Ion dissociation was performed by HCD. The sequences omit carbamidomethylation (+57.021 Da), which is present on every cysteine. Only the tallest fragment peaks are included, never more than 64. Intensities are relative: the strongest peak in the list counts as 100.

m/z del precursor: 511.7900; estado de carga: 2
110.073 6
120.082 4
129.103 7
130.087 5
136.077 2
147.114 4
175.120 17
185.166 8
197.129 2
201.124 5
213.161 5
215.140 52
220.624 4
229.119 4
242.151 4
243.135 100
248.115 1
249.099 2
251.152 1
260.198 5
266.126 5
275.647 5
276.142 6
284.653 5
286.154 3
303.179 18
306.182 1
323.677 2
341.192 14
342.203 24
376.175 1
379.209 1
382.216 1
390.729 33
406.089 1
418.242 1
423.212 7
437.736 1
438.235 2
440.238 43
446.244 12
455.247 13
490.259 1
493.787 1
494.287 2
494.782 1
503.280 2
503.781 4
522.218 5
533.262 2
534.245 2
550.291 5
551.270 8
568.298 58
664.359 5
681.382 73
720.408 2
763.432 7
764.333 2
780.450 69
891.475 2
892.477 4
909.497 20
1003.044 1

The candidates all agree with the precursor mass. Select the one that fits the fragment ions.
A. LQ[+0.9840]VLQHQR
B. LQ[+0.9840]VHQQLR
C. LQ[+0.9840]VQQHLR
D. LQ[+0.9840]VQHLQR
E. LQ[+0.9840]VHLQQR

A, sequence LQ[+0.9840]VLQHQR. Matched fragment ions of the b and y series: 14 for A, 9 for B, 9 for C, 11 for D and 11 for E.

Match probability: 0.99
Explained peaks: 110.073 imm. H; 175.120 y1; 185.166 int VL-CO; 201.124 int Q[+0.9840]V-CO; 213.161 int VL; 215.140 a2; 229.119 int Q[+0.9840]V; 242.151 int LQ; 243.135 b2; 266.126 int QH; 276.142 y4-NH3++; 284.653 y4++; 286.154 y2-NH3; 303.179 y2; 341.192 y5++; 342.203 b3; 379.209 int LQH; 382.216 y6-NH3++; 390.729 y6++; 423.212 y3-NH3; 440.238 y3; 455.247 y7++; 503.280 precursor-NH3++; 550.291 y4-H2O; 551.270 y4-NH3; 568.298 y4; 664.359 y5-NH3; 681.382 y5; 720.408 b6; 780.450 y6; 909.497 y7